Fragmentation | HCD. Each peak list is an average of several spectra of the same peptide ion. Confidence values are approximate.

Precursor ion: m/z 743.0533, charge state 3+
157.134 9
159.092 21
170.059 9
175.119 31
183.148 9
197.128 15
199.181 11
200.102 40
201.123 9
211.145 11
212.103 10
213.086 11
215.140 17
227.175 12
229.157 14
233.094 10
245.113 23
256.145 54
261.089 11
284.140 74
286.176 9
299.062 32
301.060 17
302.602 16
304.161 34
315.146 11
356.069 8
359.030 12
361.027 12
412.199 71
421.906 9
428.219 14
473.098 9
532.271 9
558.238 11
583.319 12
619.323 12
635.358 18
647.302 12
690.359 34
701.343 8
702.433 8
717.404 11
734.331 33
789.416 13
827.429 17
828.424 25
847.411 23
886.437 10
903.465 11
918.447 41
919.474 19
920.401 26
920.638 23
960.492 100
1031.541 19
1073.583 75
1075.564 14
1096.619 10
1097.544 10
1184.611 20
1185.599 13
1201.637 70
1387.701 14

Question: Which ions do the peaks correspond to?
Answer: 175.119 = y1 +R, 304.161 = y2 +E, 532.271 = y4 +ID, 647.302 = y5 +D, 734.331 = y6 +S, 847.411 = y7 +L, 918.447 = y8 +A, 1031.541 = y9 +I, 1387.701 = y13, 200.102 = b2 +AQ, 1097.544 = b11, 315.146 = y5-H2O^2

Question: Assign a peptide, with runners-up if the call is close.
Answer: AQILADEVGAEVIALSDIDER (prob. 99%)

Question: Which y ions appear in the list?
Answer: y1, y2, y4, y5, y6, y7, y8, y9 and y13.